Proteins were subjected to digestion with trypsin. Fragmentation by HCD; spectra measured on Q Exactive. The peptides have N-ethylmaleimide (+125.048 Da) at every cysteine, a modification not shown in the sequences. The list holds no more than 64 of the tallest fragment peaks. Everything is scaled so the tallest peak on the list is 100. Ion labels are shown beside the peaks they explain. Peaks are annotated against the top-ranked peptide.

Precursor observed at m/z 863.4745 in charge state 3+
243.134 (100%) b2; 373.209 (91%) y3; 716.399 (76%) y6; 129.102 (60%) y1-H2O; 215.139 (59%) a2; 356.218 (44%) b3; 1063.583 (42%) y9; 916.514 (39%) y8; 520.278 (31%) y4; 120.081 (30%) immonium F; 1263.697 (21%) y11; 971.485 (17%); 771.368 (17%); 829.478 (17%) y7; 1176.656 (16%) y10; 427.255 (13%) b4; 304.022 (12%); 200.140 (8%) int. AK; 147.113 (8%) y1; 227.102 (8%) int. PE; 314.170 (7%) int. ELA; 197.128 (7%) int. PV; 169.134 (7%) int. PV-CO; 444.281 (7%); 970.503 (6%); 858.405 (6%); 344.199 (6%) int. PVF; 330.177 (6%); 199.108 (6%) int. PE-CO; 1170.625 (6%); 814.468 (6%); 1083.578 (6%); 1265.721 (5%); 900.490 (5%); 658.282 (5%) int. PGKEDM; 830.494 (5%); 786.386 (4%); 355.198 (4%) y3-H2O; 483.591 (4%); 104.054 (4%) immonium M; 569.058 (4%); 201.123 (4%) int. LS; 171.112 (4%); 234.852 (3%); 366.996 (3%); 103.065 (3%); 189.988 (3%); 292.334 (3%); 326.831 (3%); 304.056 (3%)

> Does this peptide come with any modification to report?
No, none.

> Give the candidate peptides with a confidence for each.
IELAKPGKEDMLSLFSLPVFPEK
Match confidence: 99%
Also possible: none

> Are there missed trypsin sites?
The number of missed sites is 1: after K8.

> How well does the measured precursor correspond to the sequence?
m/z (calc) = 863.4730; error = +1.7 ppm.

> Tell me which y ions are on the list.
y1, y3, y4, y6, y7, y8, y9, y10 and y11.

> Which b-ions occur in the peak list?
b2, b3 and b4.